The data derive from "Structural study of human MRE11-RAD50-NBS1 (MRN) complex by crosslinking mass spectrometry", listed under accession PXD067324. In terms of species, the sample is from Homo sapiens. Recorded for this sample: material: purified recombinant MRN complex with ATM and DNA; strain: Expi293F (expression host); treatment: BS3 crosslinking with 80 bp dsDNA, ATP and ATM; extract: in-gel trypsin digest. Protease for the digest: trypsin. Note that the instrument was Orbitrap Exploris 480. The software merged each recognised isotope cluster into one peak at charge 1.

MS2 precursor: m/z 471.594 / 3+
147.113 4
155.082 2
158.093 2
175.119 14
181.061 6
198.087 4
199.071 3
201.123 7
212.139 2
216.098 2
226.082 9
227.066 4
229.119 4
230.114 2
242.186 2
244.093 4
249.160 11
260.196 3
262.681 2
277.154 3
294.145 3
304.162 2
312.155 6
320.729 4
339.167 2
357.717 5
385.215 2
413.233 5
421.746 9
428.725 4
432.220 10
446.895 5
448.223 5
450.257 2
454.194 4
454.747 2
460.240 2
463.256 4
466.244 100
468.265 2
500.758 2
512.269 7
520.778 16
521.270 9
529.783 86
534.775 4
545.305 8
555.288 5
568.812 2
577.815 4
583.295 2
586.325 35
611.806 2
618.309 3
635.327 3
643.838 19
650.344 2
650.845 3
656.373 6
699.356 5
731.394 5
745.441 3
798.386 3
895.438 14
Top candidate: LYLKPSQDVH[+57.0215]R (prob. 0.40)
Assignments: {"158.093": "y1-NH3", "175.119": "y1", "249.160": "a2", "277.154": "b2", "448.223": "y7++", "450.257": "y3-H2O", "468.265": "y3", "512.269": "y8++", "568.812": "y9++", "583.295": "y4", "650.344": "y10++", "650.845": "y10++ isotope", "798.386": "y6", "895.438": "y7"}